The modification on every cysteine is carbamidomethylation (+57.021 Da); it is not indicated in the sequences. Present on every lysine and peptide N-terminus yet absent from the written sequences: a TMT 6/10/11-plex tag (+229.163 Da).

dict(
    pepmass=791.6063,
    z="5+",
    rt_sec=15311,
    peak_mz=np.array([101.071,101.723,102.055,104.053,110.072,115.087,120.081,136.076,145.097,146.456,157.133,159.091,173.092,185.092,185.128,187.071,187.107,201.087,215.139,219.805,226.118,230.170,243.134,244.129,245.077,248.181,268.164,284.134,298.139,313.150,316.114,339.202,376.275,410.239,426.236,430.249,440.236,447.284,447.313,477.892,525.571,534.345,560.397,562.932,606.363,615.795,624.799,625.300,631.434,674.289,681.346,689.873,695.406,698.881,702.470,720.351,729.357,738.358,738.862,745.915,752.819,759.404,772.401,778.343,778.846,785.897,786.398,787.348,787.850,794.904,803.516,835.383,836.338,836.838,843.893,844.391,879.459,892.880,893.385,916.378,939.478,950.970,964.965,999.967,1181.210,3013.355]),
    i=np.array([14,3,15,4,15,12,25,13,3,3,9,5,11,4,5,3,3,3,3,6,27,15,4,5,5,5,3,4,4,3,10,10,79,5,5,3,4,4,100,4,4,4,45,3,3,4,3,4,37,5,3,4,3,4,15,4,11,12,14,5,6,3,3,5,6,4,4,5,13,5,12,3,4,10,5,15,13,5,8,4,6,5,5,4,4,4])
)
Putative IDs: {"RLS[+79.9663]NVSS[+79.9663]SGS[+79.9663]INLLESPQLATLAEDVTAALAK": "20%", "RLS[+79.9663]NVSSS[+79.9663]GS[+79.9663]INLLESPQLATLAEDVTAALAK": "15%", "RLS[+79.9663]NVS[+79.9663]SSGS[+79.9663]INLLESPQLATLAEDVTAALAK": "15%", "RLS[+79.9663]NVSS[+79.9663]S[+79.9663]GSINLLESPQLATLAEDVTAALAK": "15%", "anything else": "35%"}
Positional isomers that this scan does not fully resolve.
Marked peaks (top candidate): {"101.071": "Q immonium", "102.055": "E immonium", "145.097": "internal-AT-CO", "157.133": "internal-LA-CO", "173.092": "internal-AT", "185.092": "internal-SP", "185.128": "internal-LA", "187.107": "internal-VS", "201.087": "internal-AE", "215.139": "internal-TL", "226.118": "internal-PQ", "230.170": "cleaved tag", "243.134": "internal-LE", "244.129": "internal-TAA", "245.077": "internal-ED", "313.150": "internal-SPQ", "316.114": "internal-AED", "339.202": "internal-PQL", "376.275": "y1", "410.239": "internal-PQLA", "426.236": "internal-SPQL", "440.236": "b5^2", "447.313": "y2", "560.397": "y3", "631.434": "y4", "702.470": "y5", "787.348": "b12-H3PO4^2", "803.516": "y6", "836.338": "b12^2", "843.893": "b13-H3PO4^2", "879.459": "b5", "892.880": "b13^2", "893.385": "b13^2 M+1", "964.965": "b15-H3PO4^2"}

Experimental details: The sample was obtained from Mus musculus. Enzymatic digestion was performed using trypsin. Fragmentation was carried out by HCD.